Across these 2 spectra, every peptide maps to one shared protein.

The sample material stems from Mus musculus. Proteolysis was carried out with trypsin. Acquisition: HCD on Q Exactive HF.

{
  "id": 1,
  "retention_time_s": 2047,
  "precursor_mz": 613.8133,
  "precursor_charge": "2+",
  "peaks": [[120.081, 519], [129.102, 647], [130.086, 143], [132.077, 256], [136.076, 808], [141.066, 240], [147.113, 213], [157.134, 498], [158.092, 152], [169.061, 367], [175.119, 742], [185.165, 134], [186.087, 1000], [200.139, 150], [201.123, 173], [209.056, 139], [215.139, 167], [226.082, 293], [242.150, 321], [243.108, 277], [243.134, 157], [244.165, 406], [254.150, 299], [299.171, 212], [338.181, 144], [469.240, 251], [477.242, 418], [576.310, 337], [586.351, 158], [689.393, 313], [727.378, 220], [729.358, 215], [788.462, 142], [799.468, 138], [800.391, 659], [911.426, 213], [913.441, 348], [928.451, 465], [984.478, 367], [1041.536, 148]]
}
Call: ANIQADYLYR
Certainty: 0.99
Fragment matches: immonium Y = 136.076, a2 = 158.092, b2-NH3 = 169.061, y1 = 175.119, b2 = 186.087, b3 = 299.171, y2 = 338.181, y5 = 729.358, y6 = 800.391, y7-NH3 = 911.426, y7 = 928.451, y8 = 1041.536

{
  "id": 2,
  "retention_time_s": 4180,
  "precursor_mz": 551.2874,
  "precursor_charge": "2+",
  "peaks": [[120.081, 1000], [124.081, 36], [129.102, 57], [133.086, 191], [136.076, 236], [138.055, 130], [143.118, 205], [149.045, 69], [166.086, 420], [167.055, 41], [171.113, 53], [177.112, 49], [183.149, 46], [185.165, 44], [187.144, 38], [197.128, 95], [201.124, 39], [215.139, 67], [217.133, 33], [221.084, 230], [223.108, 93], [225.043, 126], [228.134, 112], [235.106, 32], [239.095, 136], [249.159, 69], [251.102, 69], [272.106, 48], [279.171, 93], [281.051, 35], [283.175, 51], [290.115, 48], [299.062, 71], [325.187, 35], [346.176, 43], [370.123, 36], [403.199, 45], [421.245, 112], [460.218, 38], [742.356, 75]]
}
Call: GLGMTLSYLF
Certainty: 0.98
Fragment matches: immonium F = 120.081, immonium Y = 136.076, a2 = 143.118, y1 = 166.086, b2 = 171.113, int. TL-CO = 187.144, int. TL-H2O = 197.128, int. LS = 201.124, int. TL = 215.139, int. SY-CO = 223.108, b3 = 228.134, int. SY = 251.102, int. GMT-H2O = 272.106, y2 = 279.171, int. GMT = 290.115, int. LGMT = 403.199, b5 = 460.218

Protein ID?
NADH dehydrogenase [ubiquinone] iron-sulfur protein 8, mitochondrial (Ndufs8, Q8K3J1).

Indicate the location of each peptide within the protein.
GLGMTLSYLF (69-78), ANIQADYLYR (203-212).

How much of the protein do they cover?
The protein has 212 residues and they cover 20 of them (9%).